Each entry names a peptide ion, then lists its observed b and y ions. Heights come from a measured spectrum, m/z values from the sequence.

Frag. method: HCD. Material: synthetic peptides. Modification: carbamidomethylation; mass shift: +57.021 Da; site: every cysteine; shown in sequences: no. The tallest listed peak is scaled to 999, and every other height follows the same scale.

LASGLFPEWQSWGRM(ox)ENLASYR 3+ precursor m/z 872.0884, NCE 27
  175.119:39 y1
  185.128:297 b2
  272.160:72 b3
  329.182:203 b4
  442.266:159 b5
  589.334:129 b6
  606.793:33 y10^2+
  699.833:14 y11^2+
  723.378:25 y6
  743.349:38 y12^2+
  807.378:44 y13^2+
  900.418:53 y14^2+
  946.443:38 b16^2+
  964.939:40 y15^2+
  1013.465:999 y16^2+
  1087.000:370 y17^2+
  1143.542:41 y18^2+
  1172.052:43 y19^2+
  1251.087:32 y21^2+

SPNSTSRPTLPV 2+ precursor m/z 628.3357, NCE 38
  118.086:2 y1
  185.092:131 b2
  215.139:999 y2
  299.135:51 b3
  328.223:17 y3
  365.678:8 b7^2+
  386.167:20 b4
  464.728:22 b9^2+
  487.215:3 b5
  521.270:6 b10^2+
  526.324:12 y5
  584.820:7 y11^2+
  682.425:20 y6
  730.348:65 b7
  769.457:129 y7
  870.504:157 y8
  928.448:93 b9
  957.536:268 y9
  1041.532:103 b10
  1071.579:269 y10
  1168.632:6 y11

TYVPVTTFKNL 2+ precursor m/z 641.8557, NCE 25
  132.102:8 y1
  246.145:21 y2
  265.118:876 b2
  364.187:258 b3
  374.240:28 y3
  460.266:370 y8^2+
  461.239:16 b4
  509.800:202 y9^2+
  521.308:22 y4
  560.308:12 b5
  622.356:30 y5
  661.356:7 b6
  723.404:92 y6
  822.472:22 y7
  909.472:4 b8
  919.525:999 y8
  1018.593:128 y9
  1037.567:5 b9
  1151.609:3 b10

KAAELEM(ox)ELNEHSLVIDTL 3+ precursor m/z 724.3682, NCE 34
  132.102:999 y1
  200.139:198 b2
  233.150:677 y2
  271.176:96 b3
  348.177:79 y3
  395.194:49 b7^2+
  400.219:132 b4
  459.715:49 b8^2+
  513.303:201 b5
  642.346:238 b6
  706.330:415 b12^2+
  749.846:824 b13^2+
  765.379:135 y13^2+
  789.381:109 b7
  806.388:586 b14^2+
  855.922:658 b15^2+
  912.464:178 b16^2+
  918.424:128 b8
  969.977:213 b17^2+
  1274.593:101 b11

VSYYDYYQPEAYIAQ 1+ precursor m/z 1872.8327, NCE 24
  494.261:7 y4
  565.298:9 y5
  628.261:10 b5
  791.393:999 y7
  919.452:193 y8
  954.388:44 b7
  1082.447:386 b8
  1179.499:19 b9
  1245.579:31 y10
  1308.542:69 b10
  1360.606:29 y11
  1379.579:221 b11
  1523.669:17 y12
  1542.642:283 b12
  1655.726:335 b13
  1686.732:19 y13
  1726.764:175 b14

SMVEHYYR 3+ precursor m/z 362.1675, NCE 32
  175.119:315 y1
  219.080:67 b2
  251.126:3 y3^2+
  319.656:950 y4^2+
  338.182:384 y2
  384.177:106 y5^2+
  433.711:114 y6^2+
  447.191:4 b4
  499.232:25 y7^2+
  501.246:999 y3
  638.305:602 y4
  767.347:378 y5
  866.416:64 y6